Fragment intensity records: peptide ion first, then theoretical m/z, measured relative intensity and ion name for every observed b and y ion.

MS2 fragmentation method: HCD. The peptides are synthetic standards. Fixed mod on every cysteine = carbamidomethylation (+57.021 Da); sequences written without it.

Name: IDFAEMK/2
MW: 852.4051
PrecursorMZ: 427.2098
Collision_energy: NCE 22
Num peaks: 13
147.113 3 y1
229.118 49 b2
278.153 12 y2
313.154 4 y5(2+)
370.668 1 y6(2+)
376.187 3 b3
407.196 4 y3
447.224 1 b4
478.233 15 y4
576.266 2 b5
625.301 98 y5
707.307 1 b6
740.328 100 y6

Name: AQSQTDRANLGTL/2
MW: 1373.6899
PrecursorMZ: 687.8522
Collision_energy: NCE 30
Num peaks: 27
132.102 16 y1
200.103 100 b2
233.150 47 y2
287.135 17 b3
290.171 12 y3
403.255 6 y4
415.194 3 b4
429.707 2 b8(2+)
486.728 18 b9(2+)
516.241 3 b5
517.298 1 y5
543.270 14 b10(2+)
571.781 11 b11(2+)
622.305 9 b12(2+)
631.268 1 b6
652.334 2 y12(2+)
744.436 6 y7
787.369 7 b7
858.406 9 b8
859.463 12 y8
960.511 26 y9
972.449 30 b9
1085.533 28 b10
1088.569 13 y10
1142.555 27 b11
1175.601 70 y11
1243.603 4 b12

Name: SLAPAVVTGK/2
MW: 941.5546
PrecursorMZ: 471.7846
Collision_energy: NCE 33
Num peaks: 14
147.113 10 y1
201.123 99 b2
204.134 6 y2
272.160 18 b3
305.182 19 y3
336.208 100 y7(2+)
369.213 3 b4
371.727 14 y8(2+)
404.250 16 y4
503.319 14 y5
539.319 2 b6
574.356 20 y6
671.409 80 y7
742.446 39 y8

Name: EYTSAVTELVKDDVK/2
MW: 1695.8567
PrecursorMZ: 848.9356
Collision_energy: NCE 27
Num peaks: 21
147.113 30 y1
246.181 55 y2
293.113 19 b2
394.161 11 b3
476.235 19 y4
552.230 21 b5
604.330 30 y5
651.298 13 b6
652.359 20 y12(2+)
702.883 53 y13(2+)
703.398 42 y6
784.414 13 y14(2+)
945.525 19 y8
1046.573 100 y9
1145.641 53 y10
1216.678 24 y11
1303.710 37 y12
1336.663 9 b12
1404.758 25 y13
1451.690 31 b13
1550.758 8 b14

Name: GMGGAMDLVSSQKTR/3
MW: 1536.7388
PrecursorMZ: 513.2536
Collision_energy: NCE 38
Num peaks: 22
175.119 11 y1
189.069 19 b2
246.091 4 b3
276.167 7 y2
310.180 2 y5(2+)
353.696 6 y6(2+)
374.149 1 b5
403.230 6 y7(2+)
404.262 7 y3
459.772 6 y8(2+)
517.285 7 y9(2+)
532.320 7 y4
582.806 6 y10(2+)
618.324 3 y11(2+)
619.352 20 y5
646.835 2 y12(2+)
675.346 7 y13(2+)
706.384 100 y6
805.453 60 y7
918.537 26 y8
1033.564 33 y9
1164.604 5 y10

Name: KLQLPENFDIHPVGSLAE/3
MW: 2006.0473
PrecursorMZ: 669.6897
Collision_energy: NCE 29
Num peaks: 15
148.060 100 y1
219.098 44 y2
370.245 4 b3
483.329 14 b4
668.356 18 b11(2+)
766.417 6 b13(2+)
794.928 8 b14(2+)
809.415 3 y8
823.467 5 b7
838.444 44 b15(2+)
894.986 29 b16(2+)
930.504 43 b17(2+)
1085.563 7 b9
1198.647 4 b10
1335.706 6 b11

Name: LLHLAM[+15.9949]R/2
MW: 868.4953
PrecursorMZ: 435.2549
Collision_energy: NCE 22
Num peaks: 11
175.119 1 y1
227.175 6 b2
322.171 100 y5(2+)
364.234 16 b3
378.713 16 y6(2+)
393.191 10 y3
477.318 4 b4
506.276 17 y4
548.355 1 b5
643.334 20 y5
695.391 1 b6

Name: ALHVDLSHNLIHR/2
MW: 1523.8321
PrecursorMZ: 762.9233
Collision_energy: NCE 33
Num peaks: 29
175.119 29 y1
185.128 1 b2
312.178 16 y2
322.187 100 b3
395.228 1 y6(2+)
421.256 18 b4
425.262 10 y3
438.744 1 y7(2+)
495.286 1 y8(2+)
536.283 23 b5
538.346 6 y4
550.796 1 b10(2+)
552.799 5 y9(2+)
602.333 13 y10(2+)
649.367 10 b6
652.389 13 y5
670.863 82 y11(2+)
675.867 2 b12(2+)
727.405 8 y12(2+)
736.399 5 b7
789.448 22 y6
876.480 40 y7
989.564 32 y8
1100.585 4 b10
1104.591 77 y9
1203.659 49 y10
1213.669 6 b11
1340.718 4 y11
1350.728 4 b12

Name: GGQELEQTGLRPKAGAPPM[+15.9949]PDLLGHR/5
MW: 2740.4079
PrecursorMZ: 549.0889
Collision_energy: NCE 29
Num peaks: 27
115.050 24 b2
175.119 14 y1
241.645 6 y4(2+)
243.109 22 b3
298.187 7 y5(2+)
312.178 6 y2
369.199 59 y3
372.151 15 b4
383.534 5 y10(3+)
404.227 59 y7(2+)
482.283 48 y4
485.235 8 b5
492.598 2 y14(3+)
526.271 26 y9(2+)
531.950 9 b16(3+)
564.301 10 b17(3+)
574.798 24 y10(2+)
595.367 32 y5
610.316 7 y11(2+)
633.684 9 y18(3+)
667.367 31 y19(3+)
710.053 7 y20(3+)
710.394 25 y6
753.067 5 y21(3+)
797.421 4 b16(2+)
807.447 100 y7
967.991 3 b19(2+)

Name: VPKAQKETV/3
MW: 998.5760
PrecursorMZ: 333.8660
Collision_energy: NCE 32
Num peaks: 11
118.086 54 y1
197.128 3 b2
219.134 86 y2
338.187 4 y6(2+)
402.235 62 y7(2+)
441.756 15 b8(2+)
450.761 83 y8(2+)
476.271 92 y4
604.330 23 y5
675.367 100 y6
803.462 90 y7

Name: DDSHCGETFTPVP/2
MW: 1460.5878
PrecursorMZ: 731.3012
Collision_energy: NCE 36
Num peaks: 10
116.071 100 y1
215.139 6 y2
312.192 9 y3
455.152 20 b4
615.183 20 b5
672.204 9 b6
801.247 26 b7
902.294 29 b8
1049.363 11 b9
1150.411 10 b10

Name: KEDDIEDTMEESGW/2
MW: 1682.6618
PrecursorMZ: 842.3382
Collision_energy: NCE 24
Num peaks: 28
205.097 100 y1
258.145 2 b2
262.119 99 y2
349.151 54 y3
373.172 4 b3
473.704 2 b8(2+)
478.193 20 y4
488.199 8 b4
539.224 2 b9(2+)
601.283 28 b5
603.745 10 b10(2+)
607.236 15 y5
668.266 10 b11(2+)
711.782 7 b12(2+)
730.325 28 b6
738.276 12 y6
740.293 5 b13(2+)
839.324 8 y7
845.352 24 b7
946.400 22 b8
954.351 5 y8
1077.440 30 b9
1083.394 7 y9
1196.478 1 y10
1206.483 26 b10
1335.526 24 b11
1422.558 10 b12
1479.579 6 b13

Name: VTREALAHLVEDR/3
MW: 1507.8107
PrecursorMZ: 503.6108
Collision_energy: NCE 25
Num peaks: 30
175.119 15 y1
201.123 1 b2
279.156 1 b5(2+)
290.146 18 y2
316.174 2 y5(2+)
335.698 1 b6(2+)
357.224 2 b3
371.216 1 b7(2+)
384.704 37 y6(2+)
419.188 14 y3
420.222 7 y7(2+)
439.746 100 b8(2+)
476.764 1 y8(2+)
486.267 2 b4
496.288 57 b9(2+)
512.283 4 y9(2+)
518.257 68 y4
545.822 12 b10(2+)
557.304 3 b5
576.804 1 y10(2+)
610.343 17 b11(2+)
631.341 51 y5
654.855 1 y11(2+)
667.857 16 b12(2+)
670.388 7 b6
705.378 1 y12(2+)
741.425 42 b7
768.400 5 y6
839.437 1 y7
878.484 4 b8

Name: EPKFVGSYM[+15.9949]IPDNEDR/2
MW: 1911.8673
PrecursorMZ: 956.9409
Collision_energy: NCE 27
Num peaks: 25
175.119 16 y1
290.146 9 y2
355.198 8 b3
419.188 3 y3
502.266 18 b4
533.231 26 y4
601.334 14 b5
648.258 3 y5
658.356 3 b6
745.311 100 y6
843.893 52 y14(2+)
858.395 13 y7
892.420 77 y15(2+)
908.451 3 b8
1005.431 13 y8
1168.494 10 y9
1168.571 4 b10
1255.526 16 y10
1312.547 85 y11
1380.650 3 b12
1411.616 41 y12
1494.693 13 b13
1558.684 24 y13
1623.736 2 b14
1686.779 2 y14